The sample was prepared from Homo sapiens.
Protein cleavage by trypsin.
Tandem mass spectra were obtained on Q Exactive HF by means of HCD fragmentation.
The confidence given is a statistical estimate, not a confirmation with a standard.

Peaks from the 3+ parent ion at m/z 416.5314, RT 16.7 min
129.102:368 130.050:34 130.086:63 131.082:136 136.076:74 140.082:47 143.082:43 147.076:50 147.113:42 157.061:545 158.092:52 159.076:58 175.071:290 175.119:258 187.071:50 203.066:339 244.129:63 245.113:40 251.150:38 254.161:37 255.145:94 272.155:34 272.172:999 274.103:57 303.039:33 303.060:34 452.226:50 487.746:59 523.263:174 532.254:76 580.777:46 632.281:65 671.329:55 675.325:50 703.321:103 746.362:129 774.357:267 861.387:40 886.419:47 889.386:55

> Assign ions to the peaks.
175.119 → y1
272.172 → y2
532.254 → y4
452.226 → y7 2+
487.746 → y8 2+
523.263 → y9 2+
580.777 → y10 2+
203.066 → b2
274.103 → b3
158.092 → y1-NH3
254.161 → y2-H2O
255.145 → y2-NH3
671.329 → y5-NH3
886.419 → y7-NH3
175.071 → a2
131.082 → int AS-CO
143.082 → int AA
159.076 → int AS
187.071 → int DA

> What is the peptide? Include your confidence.
SDAASQRMEPR
Confidence in the match: high, 99%

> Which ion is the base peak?
m/z 272.172 is labelled y2, which refers to the last 2 residues (PR), charge 1+.